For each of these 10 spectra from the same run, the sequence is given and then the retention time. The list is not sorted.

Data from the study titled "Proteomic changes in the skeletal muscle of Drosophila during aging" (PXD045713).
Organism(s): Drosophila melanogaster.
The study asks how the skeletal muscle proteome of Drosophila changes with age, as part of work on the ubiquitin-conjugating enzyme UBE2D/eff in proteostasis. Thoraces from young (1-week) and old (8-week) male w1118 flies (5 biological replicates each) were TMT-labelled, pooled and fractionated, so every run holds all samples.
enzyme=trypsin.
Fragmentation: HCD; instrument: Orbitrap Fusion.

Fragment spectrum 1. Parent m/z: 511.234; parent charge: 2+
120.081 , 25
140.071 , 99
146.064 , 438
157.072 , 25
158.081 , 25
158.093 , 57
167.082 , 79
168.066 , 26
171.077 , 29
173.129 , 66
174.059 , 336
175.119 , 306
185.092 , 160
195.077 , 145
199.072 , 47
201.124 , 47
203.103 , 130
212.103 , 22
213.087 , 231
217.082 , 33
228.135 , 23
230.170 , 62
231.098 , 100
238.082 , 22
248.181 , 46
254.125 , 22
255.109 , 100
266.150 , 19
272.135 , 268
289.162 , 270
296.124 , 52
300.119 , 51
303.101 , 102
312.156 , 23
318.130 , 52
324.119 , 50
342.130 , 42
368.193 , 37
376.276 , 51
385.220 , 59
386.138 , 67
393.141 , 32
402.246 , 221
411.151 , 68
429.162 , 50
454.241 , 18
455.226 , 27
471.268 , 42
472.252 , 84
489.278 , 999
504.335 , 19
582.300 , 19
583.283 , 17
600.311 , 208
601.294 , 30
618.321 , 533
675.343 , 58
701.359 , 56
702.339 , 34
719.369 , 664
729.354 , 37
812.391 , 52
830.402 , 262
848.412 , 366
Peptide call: [Acetyl]-METESLNR
Confidence: very strong
Runners-up: none
What each peak is:
120.081 , 25 = n/a
140.071 , 99 = n/a
146.064 , 438 = a1+
157.072 , 25 = n/a
158.081 , 25 = n/a
158.093 , 57 = y1-NH3+
167.082 , 79 = n/a
168.066 , 26 = n/a
171.077 , 29 = n/a
173.129 , 66 = int(SL-CO)
174.059 , 336 = b1+
175.119 , 306 = y1+
185.092 , 160 = n/a
195.077 , 145 = n/a
199.072 , 47 = int(ES-H2O)
201.124 , 47 = int(SL)
203.103 , 130 = int(ET-CO)
212.103 , 22 = n/a
213.087 , 231 = int(ET-H2O)
217.082 , 33 = int(ES)
228.135 , 23 = int(LN)
230.170 , 62 = n/a
231.098 , 100 = int(ET)
238.082 , 22 = n/a
248.181 , 46 = n/a
254.125 , 22 = n/a
255.109 , 100 = n/a
266.150 , 19 = n/a
272.135 , 268 = y2-NH3+
289.162 , 270 = y2+
296.124 , 52 = n/a
300.119 , 51 = int(TES-H2O)
303.101 , 102 = b2+
312.156 , 23 = n/a
318.130 , 52 = int(TES)
324.119 , 50 = n/a
342.130 , 42 = n/a
368.193 , 37 = n/a
376.276 , 51 = n/a
385.220 , 59 = y3-NH3+
386.138 , 67 = b3-H2O+
393.141 , 32 = n/a
402.246 , 221 = y3+
411.151 , 68 = n/a
429.162 , 50 = n/a
454.241 , 18 = n/a
455.226 , 27 = n/a
471.268 , 42 = y4-H2O+
472.252 , 84 = y4-NH3+
489.278 , 999 = y4+
504.335 , 19 = n/a
582.300 , 19 = n/a
583.283 , 17 = n/a
600.311 , 208 = y5-H2O+
601.294 , 30 = y5-NH3+
618.321 , 533 = y5+
675.343 , 58 = n/a
701.359 , 56 = y6-H2O+
702.339 , 34 = y6-NH3+
719.369 , 664 = y6+
729.354 , 37 = n/a
812.391 , 52 = n/a
830.402 , 262 = y7-H2O+
848.412 , 366 = y7+
RT: 34.0 min

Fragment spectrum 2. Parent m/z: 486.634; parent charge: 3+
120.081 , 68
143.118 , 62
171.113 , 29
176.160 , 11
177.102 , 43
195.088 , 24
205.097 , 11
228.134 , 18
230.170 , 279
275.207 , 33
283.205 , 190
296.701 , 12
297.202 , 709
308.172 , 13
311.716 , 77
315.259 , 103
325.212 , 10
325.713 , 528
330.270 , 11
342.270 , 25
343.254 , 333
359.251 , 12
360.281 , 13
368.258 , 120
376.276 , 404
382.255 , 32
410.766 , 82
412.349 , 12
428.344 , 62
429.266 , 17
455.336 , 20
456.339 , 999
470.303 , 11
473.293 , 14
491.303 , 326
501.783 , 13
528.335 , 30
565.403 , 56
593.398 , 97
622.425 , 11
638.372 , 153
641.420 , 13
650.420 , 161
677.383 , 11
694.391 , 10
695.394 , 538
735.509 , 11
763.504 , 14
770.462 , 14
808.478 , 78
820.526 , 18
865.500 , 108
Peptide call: [TMT6plex]-ILHGLGFDK[TMT6plex]
Confidence: very strong
Runners-up: none
What each peak is:
120.081 , 68 = imm. F
143.118 , 62 = int(GL-CO)
171.113 , 29 = int(GL)
176.160 , 11 = n/a
177.102 , 43 = int(GF-CO)
195.088 , 24 = int(HG)
205.097 , 11 = int(GF)
228.134 , 18 = int(GLG)
230.170 , 279 = cleaved tag
275.207 , 33 = n/a
283.205 , 190 = n/a
296.701 , 12 = n/a
297.202 , 709 = b3++
308.172 , 13 = int(LHG)
311.716 , 77 = n/a
315.259 , 103 = a1+
325.212 , 10 = n/a
325.713 , 528 = b4++
330.270 , 11 = n/a
342.270 , 25 = n/a
343.254 , 333 = b1+
359.251 , 12 = y1-NH3+
360.281 , 13 = n/a
368.258 , 120 = n/a
376.276 , 404 = y1+
382.255 , 32 = b5++
410.766 , 82 = b6++
412.349 , 12 = n/a
428.344 , 62 = a2+
429.266 , 17 = n/a
455.336 , 20 = n/a
456.339 , 999 = b2+
470.303 , 11 = n/a
473.293 , 14 = y2-H2O+
491.303 , 326 = y2+
501.783 , 13 = y7++
528.335 , 30 = n/a
565.403 , 56 = a3+
593.398 , 97 = b3+
622.425 , 11 = a4+
638.372 , 153 = y3+
641.420 , 13 = n/a
650.420 , 161 = b4+
677.383 , 11 = y4-H2O+
694.391 , 10 = n/a
695.394 , 538 = y4+
735.509 , 11 = a5+
763.504 , 14 = b5+
770.462 , 14 = n/a
808.478 , 78 = y5+
820.526 , 18 = b6+
865.500 , 108 = y6+
RT: 77.7 min

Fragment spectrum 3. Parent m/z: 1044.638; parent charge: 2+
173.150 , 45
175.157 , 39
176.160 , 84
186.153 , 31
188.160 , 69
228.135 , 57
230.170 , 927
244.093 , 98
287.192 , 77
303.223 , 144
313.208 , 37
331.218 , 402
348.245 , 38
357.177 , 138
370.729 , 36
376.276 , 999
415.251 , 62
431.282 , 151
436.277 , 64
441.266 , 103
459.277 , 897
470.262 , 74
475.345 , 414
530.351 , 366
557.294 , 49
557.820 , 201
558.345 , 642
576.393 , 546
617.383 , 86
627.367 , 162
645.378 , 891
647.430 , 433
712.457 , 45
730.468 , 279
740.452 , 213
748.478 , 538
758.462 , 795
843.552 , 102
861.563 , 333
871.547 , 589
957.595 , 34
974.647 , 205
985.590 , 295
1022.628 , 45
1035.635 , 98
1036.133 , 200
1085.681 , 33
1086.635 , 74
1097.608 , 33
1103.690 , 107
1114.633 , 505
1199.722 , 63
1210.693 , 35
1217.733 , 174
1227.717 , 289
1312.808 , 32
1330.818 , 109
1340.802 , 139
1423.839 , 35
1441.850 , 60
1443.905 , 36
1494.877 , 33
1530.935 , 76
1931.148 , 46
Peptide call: [TMT6plex]-TQVSLLNELLTATVK[TMT6plex]
Confidence: very strong
Runners-up: none
What each peak is:
173.150 , 45 = n/a
175.157 , 39 = n/a
176.160 , 84 = n/a
186.153 , 31 = n/a
188.160 , 69 = n/a
228.135 , 57 = int(QV)
230.170 , 927 = cleaved tag
244.093 , 98 = int(NE)
287.192 , 77 = n/a
303.223 , 144 = a1+
313.208 , 37 = n/a
331.218 , 402 = b1+
348.245 , 38 = n/a
357.177 , 138 = int(LNE)
370.729 , 36 = n/a
376.276 , 999 = y1+
415.251 , 62 = n/a
431.282 , 151 = a2+
436.277 , 64 = n/a
441.266 , 103 = b2-H2O+
459.277 , 897 = b2+
470.262 , 74 = int(LLNE)
475.345 , 414 = y2+
530.351 , 366 = a3+
557.294 , 49 = n/a
557.820 , 201 = n/a
558.345 , 642 = b3+
576.393 , 546 = y3+
617.383 , 86 = a4+
627.367 , 162 = b4-H2O+
645.378 , 891 = b4+
647.430 , 433 = y4+
712.457 , 45 = n/a
730.468 , 279 = y5-H2O+
740.452 , 213 = b5-H2O+
748.478 , 538 = y5+
758.462 , 795 = b5+
843.552 , 102 = y6-H2O+
861.563 , 333 = y6+
871.547 , 589 = b6+
957.595 , 34 = a7+
974.647 , 205 = y7+
985.590 , 295 = b7+
1022.628 , 45 = n/a
1035.635 , 98 = prec-H2O++
1036.133 , 200 = prec-NH3++
1085.681 , 33 = y8-H2O+
1086.635 , 74 = a8+
1097.608 , 33 = b8-NH3+
1103.690 , 107 = y8+
1114.633 , 505 = b8+
1199.722 , 63 = y9-H2O+
1210.693 , 35 = b9-NH3+
1217.733 , 174 = y9+
1227.717 , 289 = b9+
1312.808 , 32 = y10-H2O+
1330.818 , 109 = y10+
1340.802 , 139 = b10+
1423.839 , 35 = b11-H2O+
1441.850 , 60 = b11+
1443.905 , 36 = y11+
1494.877 , 33 = b12-H2O+
1530.935 , 76 = y12+
1931.148 , 46 = n/a
RT: 141.8 min

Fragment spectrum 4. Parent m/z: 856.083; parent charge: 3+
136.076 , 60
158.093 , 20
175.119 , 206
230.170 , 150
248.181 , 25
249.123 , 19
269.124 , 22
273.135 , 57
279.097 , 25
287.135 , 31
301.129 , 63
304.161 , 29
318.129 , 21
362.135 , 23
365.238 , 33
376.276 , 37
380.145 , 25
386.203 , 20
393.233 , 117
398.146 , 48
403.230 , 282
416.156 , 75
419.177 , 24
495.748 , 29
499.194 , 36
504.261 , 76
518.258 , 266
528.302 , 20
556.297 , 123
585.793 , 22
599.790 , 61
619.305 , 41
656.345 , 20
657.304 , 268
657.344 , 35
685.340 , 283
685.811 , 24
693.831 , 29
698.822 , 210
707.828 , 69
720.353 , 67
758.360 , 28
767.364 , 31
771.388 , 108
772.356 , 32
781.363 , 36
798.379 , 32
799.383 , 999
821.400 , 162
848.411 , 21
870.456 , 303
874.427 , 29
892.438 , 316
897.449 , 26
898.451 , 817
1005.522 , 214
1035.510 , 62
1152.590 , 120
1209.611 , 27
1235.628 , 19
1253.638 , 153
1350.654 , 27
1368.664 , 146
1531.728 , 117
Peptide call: [TMT6plex]-YYENVHYDTFLATTTDVER
Confidence: very strong
Runners-up: none
What each peak is:
136.076 , 60 = imm. Y
158.093 , 20 = y1-NH3+
175.119 , 206 = y1+
230.170 , 150 = cleaved tag
248.181 , 25 = n/a
249.123 , 19 = int(TF)
269.124 , 22 = n/a
273.135 , 57 = int(HY-CO)
279.097 , 25 = int(YD)
287.135 , 31 = y2-NH3+
301.129 , 63 = int(HY)
304.161 , 29 = y2+
318.129 , 21 = int(TTD)
362.135 , 23 = int(YDT-H2O)
365.238 , 33 = a1+
376.276 , 37 = n/a
380.145 , 25 = int(YDT)
386.203 , 20 = y3-NH3+
393.233 , 117 = b1+
398.146 , 48 = n/a
403.230 , 282 = y3+
416.156 , 75 = int(HYD)
419.177 , 24 = int(TTTD)
495.748 , 29 = n/a
499.194 , 36 = n/a
504.261 , 76 = n/a
518.258 , 266 = y4+
528.302 , 20 = a2+
556.297 , 123 = b2+
585.793 , 22 = n/a
599.790 , 61 = b7++
619.305 , 41 = y5+
656.345 , 20 = n/a
657.304 , 268 = b8++
657.344 , 35 = a3+
685.340 , 283 = b3+
685.811 , 24 = n/a
693.831 , 29 = n/a
698.822 , 210 = b9-H2O++
707.828 , 69 = b9++
720.353 , 67 = y6+
758.360 , 28 = n/a
767.364 , 31 = n/a
771.388 , 108 = a4+
772.356 , 32 = b10-H2O++
781.363 , 36 = b10++
798.379 , 32 = n/a
799.383 , 999 = b4+
821.400 , 162 = y7+
848.411 , 21 = n/a
870.456 , 303 = a5+
874.427 , 29 = y8-H2O+
892.438 , 316 = y8+
897.449 , 26 = n/a
898.451 , 817 = b5+
1005.522 , 214 = y9+
1035.510 , 62 = b6+
1152.590 , 120 = y10+
1209.611 , 27 = n/a
1235.628 , 19 = y11-H2O+
1253.638 , 153 = y11+
1350.654 , 27 = y12-H2O+
1368.664 , 146 = y12+
1531.728 , 117 = y13+
RT: 75.6 min

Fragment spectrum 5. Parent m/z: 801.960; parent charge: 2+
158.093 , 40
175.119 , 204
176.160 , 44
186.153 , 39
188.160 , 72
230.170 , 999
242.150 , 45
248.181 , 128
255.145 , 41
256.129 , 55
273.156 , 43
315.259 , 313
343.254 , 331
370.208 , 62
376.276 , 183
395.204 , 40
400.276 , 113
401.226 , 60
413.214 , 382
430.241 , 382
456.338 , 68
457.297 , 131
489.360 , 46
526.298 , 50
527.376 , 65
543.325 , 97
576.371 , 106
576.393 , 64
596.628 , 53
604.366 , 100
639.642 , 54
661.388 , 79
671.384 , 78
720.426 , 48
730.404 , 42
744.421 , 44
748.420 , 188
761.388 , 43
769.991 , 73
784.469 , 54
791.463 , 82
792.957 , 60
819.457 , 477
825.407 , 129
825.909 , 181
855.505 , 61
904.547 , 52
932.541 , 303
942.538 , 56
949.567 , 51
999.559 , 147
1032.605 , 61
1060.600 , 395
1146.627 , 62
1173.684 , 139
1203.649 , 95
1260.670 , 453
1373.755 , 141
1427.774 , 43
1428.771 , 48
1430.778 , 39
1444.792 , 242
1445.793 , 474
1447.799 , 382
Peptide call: [TMT6plex]-LGGFGSAIQLPGTR
Confidence: very strong
Runners-up: none
What each peak is:
158.093 , 40 = y1-NH3+
175.119 , 204 = y1+
176.160 , 44 = n/a
186.153 , 39 = n/a
188.160 , 72 = n/a
230.170 , 999 = cleaved tag
242.150 , 45 = int(IQ)
248.181 , 128 = n/a
255.145 , 41 = n/a
256.129 , 55 = int(PGT)
273.156 , 43 = n/a
315.259 , 313 = a1+
343.254 , 331 = b1+
370.208 , 62 = n/a
376.276 , 183 = n/a
395.204 , 40 = n/a
400.276 , 113 = b2+
401.226 , 60 = n/a
413.214 , 382 = y4-NH3+
430.241 , 382 = y4+
456.338 , 68 = n/a
457.297 , 131 = b3+
489.360 , 46 = n/a
526.298 , 50 = y5-NH3+
527.376 , 65 = n/a
543.325 , 97 = y5+
576.371 , 106 = a4+
576.393 , 64 = n/a
596.628 , 53 = n/a
604.366 , 100 = b4+
639.642 , 54 = n/a
661.388 , 79 = b5+
671.384 , 78 = y6+
720.426 , 48 = a6+
730.404 , 42 = b6-H2O+
744.421 , 44 = n/a
748.420 , 188 = b6+
761.388 , 43 = n/a
769.991 , 73 = n/a
784.469 , 54 = y7+
791.463 , 82 = a7+
792.957 , 60 = prec-H2O++
819.457 , 477 = b7+
825.407 , 129 = n/a
825.909 , 181 = n/a
855.505 , 61 = y8+
904.547 , 52 = a8+
932.541 , 303 = b8+
942.538 , 56 = y9+
949.567 , 51 = n/a
999.559 , 147 = y10+
1032.605 , 61 = a9+
1060.600 , 395 = b9+
1146.627 , 62 = y11+
1173.684 , 139 = b10+
1203.649 , 95 = y12+
1260.670 , 453 = y13+
1373.755 , 141 = n/a
1427.774 , 43 = n/a
1428.771 , 48 = n/a
1430.778 , 39 = n/a
1444.792 , 242 = n/a
1445.793 , 474 = n/a
1447.799 , 382 = n/a
RT: 92.9 min

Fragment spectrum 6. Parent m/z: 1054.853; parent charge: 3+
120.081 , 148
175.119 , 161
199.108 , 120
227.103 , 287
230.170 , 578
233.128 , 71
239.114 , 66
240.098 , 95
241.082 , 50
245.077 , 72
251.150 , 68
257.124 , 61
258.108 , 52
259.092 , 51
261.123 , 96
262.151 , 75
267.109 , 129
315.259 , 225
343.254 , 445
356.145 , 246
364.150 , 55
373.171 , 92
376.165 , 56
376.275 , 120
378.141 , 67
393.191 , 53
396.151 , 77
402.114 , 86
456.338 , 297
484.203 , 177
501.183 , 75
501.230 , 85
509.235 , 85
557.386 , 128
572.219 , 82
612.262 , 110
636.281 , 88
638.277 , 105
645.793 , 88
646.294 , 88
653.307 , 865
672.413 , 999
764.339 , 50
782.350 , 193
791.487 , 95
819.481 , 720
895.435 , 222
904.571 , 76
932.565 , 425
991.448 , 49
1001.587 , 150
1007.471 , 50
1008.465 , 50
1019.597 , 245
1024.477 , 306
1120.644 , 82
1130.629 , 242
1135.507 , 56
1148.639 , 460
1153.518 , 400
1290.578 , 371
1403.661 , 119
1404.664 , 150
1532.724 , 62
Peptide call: [TMT6plex]-IITDFISEPEEQQLHEEIEPYMSR
Confidence: very strong
Runners-up: none
What each peak is:
120.081 , 148 = imm. F
175.119 , 161 = y1+
199.108 , 120 = int(EP-CO)
227.103 , 287 = int(EP)
230.170 , 578 = cleaved tag
233.128 , 71 = int(PY-CO)
239.114 , 66 = int(HE-CO)
240.098 , 95 = int(EQ-H2O)
241.082 , 50 = int(EE-H2O)
245.077 , 72 = n/a
251.150 , 68 = int(LH)
257.124 , 61 = int(QQ)
258.108 , 52 = int(EQ)
259.092 , 51 = int(EE)
261.123 , 96 = int(PY)
262.151 , 75 = y2+
267.109 , 129 = int(HE)
315.259 , 225 = a1+
343.254 , 445 = b1+
356.145 , 246 = int(EPE)
364.150 , 55 = int(TDF)
373.171 , 92 = n/a
376.165 , 56 = y3-NH3+
376.275 , 120 = n/a
378.141 , 67 = int(HEE-H2O)
393.191 , 53 = y3+
396.151 , 77 = int(HEE)
402.114 , 86 = n/a
456.338 , 297 = b2+
484.203 , 177 = int(PEEQ)
501.183 , 75 = n/a
501.230 , 85 = n/a
509.235 , 85 = int(LHEE)
557.386 , 128 = b3+
572.219 , 82 = n/a
612.262 , 110 = int(PEEQQ)
636.281 , 88 = y5-NH3+
638.277 , 105 = n/a
645.793 , 88 = y10++
646.294 , 88 = y10++ isotope
653.307 , 865 = y5+
672.413 , 999 = b4+
764.339 , 50 = y6-H2O+
782.350 , 193 = y6+
791.487 , 95 = a5+
819.481 , 720 = b5+
895.435 , 222 = y7+
904.571 , 76 = a6+
932.565 , 425 = b6+
991.448 , 49 = n/a
1001.587 , 150 = b7-H2O+
1007.471 , 50 = n/a
1008.465 , 50 = n/a
1019.597 , 245 = b7+
1024.477 , 306 = y8+
1120.644 , 82 = a8+
1130.629 , 242 = b8-H2O+
1135.507 , 56 = y9-H2O+
1148.639 , 460 = b8+
1153.518 , 400 = y9+
1290.578 , 371 = y10+
1403.661 , 119 = y11+
1404.664 , 150 = y11+ isotope
1532.724 , 62 = n/a
RT: 113.6 min

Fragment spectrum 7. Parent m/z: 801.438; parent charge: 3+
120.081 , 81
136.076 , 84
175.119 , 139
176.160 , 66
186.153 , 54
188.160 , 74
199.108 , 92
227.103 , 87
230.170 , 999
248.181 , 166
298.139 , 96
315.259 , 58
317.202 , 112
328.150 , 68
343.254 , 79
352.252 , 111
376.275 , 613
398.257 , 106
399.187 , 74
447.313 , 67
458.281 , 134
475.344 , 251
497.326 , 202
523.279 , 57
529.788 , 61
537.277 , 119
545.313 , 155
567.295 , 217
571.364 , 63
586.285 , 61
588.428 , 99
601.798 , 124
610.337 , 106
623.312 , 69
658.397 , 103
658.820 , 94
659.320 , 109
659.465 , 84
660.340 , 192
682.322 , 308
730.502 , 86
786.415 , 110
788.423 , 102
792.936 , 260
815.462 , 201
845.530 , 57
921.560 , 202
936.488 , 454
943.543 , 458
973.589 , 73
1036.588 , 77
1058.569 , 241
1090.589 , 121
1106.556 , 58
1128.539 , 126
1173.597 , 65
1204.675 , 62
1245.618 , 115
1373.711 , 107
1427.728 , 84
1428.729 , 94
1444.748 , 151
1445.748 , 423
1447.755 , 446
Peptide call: [TMT6plex]-IDLSYDHENLGADAALVK[TMT6plex]
Confidence: very strong
Runners-up: none
What each peak is:
120.081 , 81 = n/a
136.076 , 84 = imm. Y
175.119 , 139 = n/a
176.160 , 66 = n/a
186.153 , 54 = n/a
188.160 , 74 = n/a
199.108 , 92 = n/a
227.103 , 87 = n/a
230.170 , 999 = cleaved tag
248.181 , 166 = n/a
298.139 , 96 = n/a
315.259 , 58 = a1+
317.202 , 112 = n/a
328.150 , 68 = n/a
343.254 , 79 = b1+
352.252 , 111 = n/a
376.275 , 613 = y1+
398.257 , 106 = n/a
399.187 , 74 = n/a
447.313 , 67 = n/a
458.281 , 134 = b2+
475.344 , 251 = y2+
497.326 , 202 = n/a
523.279 , 57 = n/a
529.788 , 61 = n/a
537.277 , 119 = b7++
545.313 , 155 = n/a
567.295 , 217 = n/a
571.364 , 63 = b3+
586.285 , 61 = n/a
588.428 , 99 = y3+
601.798 , 124 = b8++
610.337 , 106 = n/a
623.312 , 69 = n/a
658.397 , 103 = b4+
658.820 , 94 = b9++
659.320 , 109 = b9++ isotope
659.465 , 84 = y4+
660.340 , 192 = n/a
682.322 , 308 = n/a
730.502 , 86 = y5+
786.415 , 110 = n/a
788.423 , 102 = n/a
792.936 , 260 = n/a
815.462 , 201 = n/a
845.530 , 57 = y6+
921.560 , 202 = n/a
936.488 , 454 = b6+
943.543 , 458 = n/a
973.589 , 73 = y8+
1036.588 , 77 = n/a
1058.569 , 241 = n/a
1090.589 , 121 = n/a
1106.556 , 58 = n/a
1128.539 , 126 = n/a
1173.597 , 65 = n/a
1204.675 , 62 = n/a
1245.618 , 115 = n/a
1373.711 , 107 = n/a
1427.728 , 84 = n/a
1428.729 , 94 = n/a
1444.748 , 151 = n/a
1445.748 , 423 = n/a
1447.755 , 446 = n/a
RT: 85.1 min

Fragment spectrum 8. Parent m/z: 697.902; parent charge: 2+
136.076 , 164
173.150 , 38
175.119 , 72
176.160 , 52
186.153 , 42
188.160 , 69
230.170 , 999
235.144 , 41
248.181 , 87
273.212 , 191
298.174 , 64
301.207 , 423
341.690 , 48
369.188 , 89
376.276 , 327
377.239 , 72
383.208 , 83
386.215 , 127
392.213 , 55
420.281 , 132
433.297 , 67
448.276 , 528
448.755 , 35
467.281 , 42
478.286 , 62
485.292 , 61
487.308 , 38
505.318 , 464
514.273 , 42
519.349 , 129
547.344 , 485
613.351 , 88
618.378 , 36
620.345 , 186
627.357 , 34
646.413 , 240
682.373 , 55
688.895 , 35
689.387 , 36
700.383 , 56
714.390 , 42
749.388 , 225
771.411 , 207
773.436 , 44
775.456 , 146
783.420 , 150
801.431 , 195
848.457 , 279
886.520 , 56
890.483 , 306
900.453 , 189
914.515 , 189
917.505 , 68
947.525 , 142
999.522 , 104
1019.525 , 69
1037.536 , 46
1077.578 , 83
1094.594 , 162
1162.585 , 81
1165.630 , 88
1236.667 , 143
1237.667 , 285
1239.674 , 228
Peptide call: [TMT6plex]-AFVVEDEK[TMT6plex]
Confidence: very strong
Runners-up: none
What each peak is:
136.076 , 164 = n/a
173.150 , 38 = n/a
175.119 , 72 = n/a
176.160 , 52 = n/a
186.153 , 42 = n/a
188.160 , 69 = n/a
230.170 , 999 = cleaved tag
235.144 , 41 = n/a
248.181 , 87 = n/a
273.212 , 191 = a1+
298.174 , 64 = n/a
301.207 , 423 = b1+
341.690 , 48 = n/a
369.188 , 89 = n/a
376.276 , 327 = y1+
377.239 , 72 = n/a
383.208 , 83 = n/a
386.215 , 127 = n/a
392.213 , 55 = n/a
420.281 , 132 = a2+
433.297 , 67 = n/a
448.276 , 528 = b2+
448.755 , 35 = n/a
467.281 , 42 = n/a
478.286 , 62 = n/a
485.292 , 61 = n/a
487.308 , 38 = y2-H2O+
505.318 , 464 = y2+
514.273 , 42 = n/a
519.349 , 129 = a3+
547.344 , 485 = b3+
613.351 , 88 = n/a
618.378 , 36 = n/a
620.345 , 186 = y3+
627.357 , 34 = n/a
646.413 , 240 = b4+
682.373 , 55 = n/a
688.895 , 35 = prec-H2O++
689.387 , 36 = prec-NH3++
700.383 , 56 = n/a
714.390 , 42 = n/a
749.388 , 225 = y4+
771.411 , 207 = n/a
773.436 , 44 = n/a
775.456 , 146 = b5+
783.420 , 150 = n/a
801.431 , 195 = n/a
848.457 , 279 = y5+
886.520 , 56 = n/a
890.483 , 306 = b6+
900.453 , 189 = n/a
914.515 , 189 = n/a
917.505 , 68 = n/a
947.525 , 142 = y6+
999.522 , 104 = n/a
1019.525 , 69 = b7+
1037.536 , 46 = n/a
1077.578 , 83 = n/a
1094.594 , 162 = y7+
1162.585 , 81 = n/a
1165.630 , 88 = n/a
1236.667 , 143 = n/a
1237.667 , 285 = n/a
1239.674 , 228 = n/a
RT: 53.7 min

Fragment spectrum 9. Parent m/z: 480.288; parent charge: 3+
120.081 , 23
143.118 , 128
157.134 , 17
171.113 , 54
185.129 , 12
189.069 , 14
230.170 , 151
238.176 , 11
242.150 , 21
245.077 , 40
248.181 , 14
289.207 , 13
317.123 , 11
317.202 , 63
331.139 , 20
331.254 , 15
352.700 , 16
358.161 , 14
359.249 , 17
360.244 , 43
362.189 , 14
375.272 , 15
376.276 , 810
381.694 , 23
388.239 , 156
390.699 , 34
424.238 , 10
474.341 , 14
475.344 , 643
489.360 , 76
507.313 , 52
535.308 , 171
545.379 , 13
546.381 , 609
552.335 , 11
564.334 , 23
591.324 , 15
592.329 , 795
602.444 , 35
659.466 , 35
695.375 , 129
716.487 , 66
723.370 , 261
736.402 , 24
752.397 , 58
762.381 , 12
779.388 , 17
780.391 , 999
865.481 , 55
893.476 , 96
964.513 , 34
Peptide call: [TMT6plex]-SAFGMGLAVK[TMT6plex]
Confidence: very strong
Runners-up: none
What each peak is:
120.081 , 23 = imm. F
143.118 , 128 = int(GL-CO)
157.134 , 17 = int(LA-CO)
171.113 , 54 = int(GL)
185.129 , 12 = int(LA)
189.069 , 14 = int(GM)
230.170 , 151 = cleaved tag
238.176 , 11 = y2++
242.150 , 21 = int(GLA)
245.077 , 40 = n/a
248.181 , 14 = n/a
289.207 , 13 = a1+
317.123 , 11 = n/a
317.202 , 63 = b1+
331.139 , 20 = n/a
331.254 , 15 = n/a
352.700 , 16 = n/a
358.161 , 14 = n/a
359.249 , 17 = y1-NH3+
360.244 , 43 = a2+
362.189 , 14 = n/a
375.272 , 15 = n/a
376.276 , 810 = y1+
381.694 , 23 = n/a
388.239 , 156 = b2+
390.699 , 34 = n/a
424.238 , 10 = n/a
474.341 , 14 = n/a
475.344 , 643 = y2+
489.360 , 76 = n/a
507.313 , 52 = a3+
535.308 , 171 = b3+
545.379 , 13 = n/a
546.381 , 609 = y3+
552.335 , 11 = n/a
564.334 , 23 = a4+
591.324 , 15 = n/a
592.329 , 795 = b4+
602.444 , 35 = n/a
659.466 , 35 = y4+
695.375 , 129 = a5+
716.487 , 66 = y5+
723.370 , 261 = b5+
736.402 , 24 = n/a
752.397 , 58 = a6+
762.381 , 12 = b6-H2O+
779.388 , 17 = n/a
780.391 , 999 = b6+
865.481 , 55 = a7+
893.476 , 96 = b7+
964.513 , 34 = b8+
RT: 82.3 min

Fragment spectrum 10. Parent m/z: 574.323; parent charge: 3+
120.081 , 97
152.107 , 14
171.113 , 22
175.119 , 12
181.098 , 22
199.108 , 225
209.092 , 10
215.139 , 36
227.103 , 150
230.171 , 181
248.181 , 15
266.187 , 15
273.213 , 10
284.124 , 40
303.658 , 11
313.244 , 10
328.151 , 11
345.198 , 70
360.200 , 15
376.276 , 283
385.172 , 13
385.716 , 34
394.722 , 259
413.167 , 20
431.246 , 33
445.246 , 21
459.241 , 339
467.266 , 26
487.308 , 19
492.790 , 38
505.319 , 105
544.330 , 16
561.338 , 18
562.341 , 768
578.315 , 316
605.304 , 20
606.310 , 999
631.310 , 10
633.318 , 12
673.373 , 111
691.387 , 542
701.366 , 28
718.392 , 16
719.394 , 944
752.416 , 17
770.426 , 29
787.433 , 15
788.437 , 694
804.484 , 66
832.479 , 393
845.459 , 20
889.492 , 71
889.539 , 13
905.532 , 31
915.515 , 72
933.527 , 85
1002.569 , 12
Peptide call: [TMT6plex]-DNFLLTPEGEK[TMT6plex]
Confidence: very strong
Runners-up: none
What each peak is:
120.081 , 97 = imm. F
152.107 , 14 = n/a
171.113 , 22 = int(TP-CO)
175.119 , 12 = n/a
181.098 , 22 = int(TP-H2O)
199.108 , 225 = int(TP)
209.092 , 10 = int(PE-H2O)
215.139 , 36 = int(LT)
227.103 , 150 = int(PE)
230.171 , 181 = cleaved tag
248.181 , 15 = n/a
266.187 , 15 = n/a
273.213 , 10 = n/a
284.124 , 40 = int(PEG)
303.658 , 11 = n/a
313.244 , 10 = n/a
328.151 , 11 = int(TPE)
345.198 , 70 = b1+
360.200 , 15 = n/a
376.276 , 283 = y1+
385.172 , 13 = int(TPEG)
385.716 , 34 = y5-H2O++
394.722 , 259 = y5++
413.167 , 20 = int(PEGE)
431.246 , 33 = a2+
445.246 , 21 = y6++
459.241 , 339 = b2+
467.266 , 26 = n/a
487.308 , 19 = y2-H2O+
492.790 , 38 = n/a
505.319 , 105 = y2+
544.330 , 16 = y3-H2O+
561.338 , 18 = n/a
562.341 , 768 = y3+
578.315 , 316 = a3+
605.304 , 20 = n/a
606.310 , 999 = b3+
631.310 , 10 = n/a
633.318 , 12 = n/a
673.373 , 111 = y4-H2O+
691.387 , 542 = y4+
701.366 , 28 = n/a
718.392 , 16 = n/a
719.394 , 944 = b4+
752.416 , 17 = n/a
770.426 , 29 = y5-H2O+
787.433 , 15 = n/a
788.437 , 694 = y5+
804.484 , 66 = a5+
832.479 , 393 = b5+
845.459 , 20 = n/a
889.492 , 71 = y6+
889.539 , 13 = n/a
905.532 , 31 = a6+
915.515 , 72 = b6-H2O+
933.527 , 85 = b6+
1002.569 , 12 = y7+
RT: 77.3 min